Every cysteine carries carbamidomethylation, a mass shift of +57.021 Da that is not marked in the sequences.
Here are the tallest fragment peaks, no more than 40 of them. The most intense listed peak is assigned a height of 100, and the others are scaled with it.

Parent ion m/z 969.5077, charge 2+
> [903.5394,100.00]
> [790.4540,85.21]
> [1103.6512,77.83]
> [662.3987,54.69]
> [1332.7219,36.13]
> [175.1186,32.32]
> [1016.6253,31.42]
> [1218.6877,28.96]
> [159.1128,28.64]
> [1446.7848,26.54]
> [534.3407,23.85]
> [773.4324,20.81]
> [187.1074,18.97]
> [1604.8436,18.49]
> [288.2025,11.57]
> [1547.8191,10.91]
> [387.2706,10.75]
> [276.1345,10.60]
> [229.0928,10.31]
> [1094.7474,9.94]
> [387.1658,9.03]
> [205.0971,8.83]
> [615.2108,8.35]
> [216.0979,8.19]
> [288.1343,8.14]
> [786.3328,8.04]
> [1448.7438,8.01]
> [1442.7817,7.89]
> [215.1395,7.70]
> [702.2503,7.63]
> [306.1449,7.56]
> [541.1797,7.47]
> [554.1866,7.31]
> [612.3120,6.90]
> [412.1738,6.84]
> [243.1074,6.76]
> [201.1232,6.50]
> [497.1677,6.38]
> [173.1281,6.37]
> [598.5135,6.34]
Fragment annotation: y(1) = 175.1186, y(2) = 288.2025, y(3) = 387.2706, y(4) = 534.3407, y(6) = 662.3987, y(7) = 790.4540, y(8) = 903.5394, y(9) = 1016.6253, y(10) = 1103.6512, y(11) = 1218.6877, y(12) = 1332.7219, y(13) = 1446.7848, y(14) = 1547.8191, y(15) = 1604.8436, b(2) = 187.1074, y(7)-17 = 773.4324, a(2) = 159.1128, internal SI-28 = 173.1281, internal SI = 201.1232, internal FG = 205.0971, internal TN = 216.0979, internal NN = 229.0928, internal GAF = 276.1345, internal FGT-18 = 288.1343, internal FGT = 306.1449
Interpretation: SVFGTNNDSIIQGAFVIR
Estimated confidence: 0.99
Other possibilities: nothing close
Modifications: none
Theoretical neutral mass: 1937.0007 Da
Cleavages seen: 15 of 17
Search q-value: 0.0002
Precursor neutral mass: 1937.001 Da
Cleavage: one end was not made by the enzyme
Order taken from the database: S1-V2, G13-A14

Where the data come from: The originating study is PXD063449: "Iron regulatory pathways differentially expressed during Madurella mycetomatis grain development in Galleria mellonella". Organism of origin: Madurella mycetomatis. Conditions of this sample: strain: MM55; material: mycelia; treatment: iron limitation; time: 7 days; medium: iron-deplete yeast nitrogen base with glucose and glutamine, pH 6.5; extract: SDS lysate, FASP tryptic digest. The digestion used trypsin. Instrument: Q Exactive; fragmentation: HCD.